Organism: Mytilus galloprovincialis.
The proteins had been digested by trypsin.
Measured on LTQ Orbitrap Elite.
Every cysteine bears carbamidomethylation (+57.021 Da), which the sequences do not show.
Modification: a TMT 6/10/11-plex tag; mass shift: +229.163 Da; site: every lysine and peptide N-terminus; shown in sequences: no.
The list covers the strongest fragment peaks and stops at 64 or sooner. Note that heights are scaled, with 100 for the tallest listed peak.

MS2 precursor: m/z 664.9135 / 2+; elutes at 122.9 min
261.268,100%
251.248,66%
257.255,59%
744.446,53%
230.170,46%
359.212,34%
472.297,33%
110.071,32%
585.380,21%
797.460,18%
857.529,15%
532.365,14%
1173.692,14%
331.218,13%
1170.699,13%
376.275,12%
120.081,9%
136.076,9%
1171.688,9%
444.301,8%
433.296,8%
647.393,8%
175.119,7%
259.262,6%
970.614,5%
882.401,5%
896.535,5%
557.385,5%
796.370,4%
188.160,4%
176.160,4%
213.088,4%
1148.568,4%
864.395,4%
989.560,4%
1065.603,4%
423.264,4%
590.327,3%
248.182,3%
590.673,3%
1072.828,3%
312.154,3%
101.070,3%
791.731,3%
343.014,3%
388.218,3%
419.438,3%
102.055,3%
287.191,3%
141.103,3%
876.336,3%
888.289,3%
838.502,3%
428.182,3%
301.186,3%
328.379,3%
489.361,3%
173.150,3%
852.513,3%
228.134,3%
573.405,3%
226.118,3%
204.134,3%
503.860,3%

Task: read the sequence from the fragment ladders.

The precursor is at m/z 664.9135, its charge is 2+, and its neutral mass is 1327.812 Da.

y ions: C-terminus first, starting mass water plus a proton (19.018):
y1 376.275: +357.257 = K(+229.16)
y2 433.296: +57.021 = G
y3 532.365: +99.069 = V
y4 647.393: +115.028 = D
y5 744.446: +97.053 = P
y6 857.529: +113.083 = L/I
y7 970.614: +113.085 = L/I
Gap from the last y ion to MH+: 358.21 = E with the terminal +229.16

b series from the N-terminal end, starting value H+ (1.007):
b1 359.212: +358.205 = E with the terminal +229.16
b2 472.297: +113.085 = L/I
b3 585.380: +113.083 = L/I
b5 797.460: +212.080 = a gap that fits D + P (order open)
b6 896.535: +99.075 = V
From the final b ion to the full peptide (MH+, water subtracted): 414.27 = a gap that fits G + K(+229.16) (order open)

Assigned peptide EILPDVGK, theoretical mass 1327.812 Da. The ladders do not distinguish L from I.

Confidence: near certain
Explained peaks: 744.446 y5; 230.170 whole tag; 359.212 b1; 472.297 b2; 585.380 b3; 797.460 b5; 857.529 y6; 532.365 y3; 331.218 a1; 376.275 y1; 444.301 a2; 433.296 y2; 647.393 y4; 970.614 y7; 896.535 b6; 557.385 a3; 312.154 int PDV; 102.055 imm E